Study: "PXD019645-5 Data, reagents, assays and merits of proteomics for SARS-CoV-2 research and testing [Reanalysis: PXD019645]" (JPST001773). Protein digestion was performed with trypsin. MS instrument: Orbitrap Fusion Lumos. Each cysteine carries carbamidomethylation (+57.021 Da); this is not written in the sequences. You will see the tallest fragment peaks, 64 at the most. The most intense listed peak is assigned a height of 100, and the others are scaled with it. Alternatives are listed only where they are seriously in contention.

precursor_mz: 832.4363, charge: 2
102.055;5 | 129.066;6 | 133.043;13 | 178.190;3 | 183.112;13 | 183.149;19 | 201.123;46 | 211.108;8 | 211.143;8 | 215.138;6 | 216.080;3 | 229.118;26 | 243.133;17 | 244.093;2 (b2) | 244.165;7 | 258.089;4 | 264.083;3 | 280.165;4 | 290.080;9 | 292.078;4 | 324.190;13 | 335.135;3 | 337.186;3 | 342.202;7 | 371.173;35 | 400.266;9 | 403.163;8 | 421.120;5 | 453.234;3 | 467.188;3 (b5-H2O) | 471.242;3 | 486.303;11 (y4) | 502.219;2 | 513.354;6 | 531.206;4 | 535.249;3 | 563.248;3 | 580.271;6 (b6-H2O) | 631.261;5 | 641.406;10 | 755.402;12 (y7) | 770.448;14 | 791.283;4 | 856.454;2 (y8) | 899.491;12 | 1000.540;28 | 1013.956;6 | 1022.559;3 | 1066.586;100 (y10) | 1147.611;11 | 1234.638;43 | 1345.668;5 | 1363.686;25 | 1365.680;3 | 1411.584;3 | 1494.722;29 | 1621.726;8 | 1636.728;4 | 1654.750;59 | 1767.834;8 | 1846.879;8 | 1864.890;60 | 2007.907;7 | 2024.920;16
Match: DQGPSIPLTPGDTPIR - 0.90
Calculated mass: 1662.8577 Da
Share of listed intensity explained: 17%
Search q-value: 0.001
Order taken from the database: D1-Q2, G3-I6, P7-L8, P10-D12, T13-R16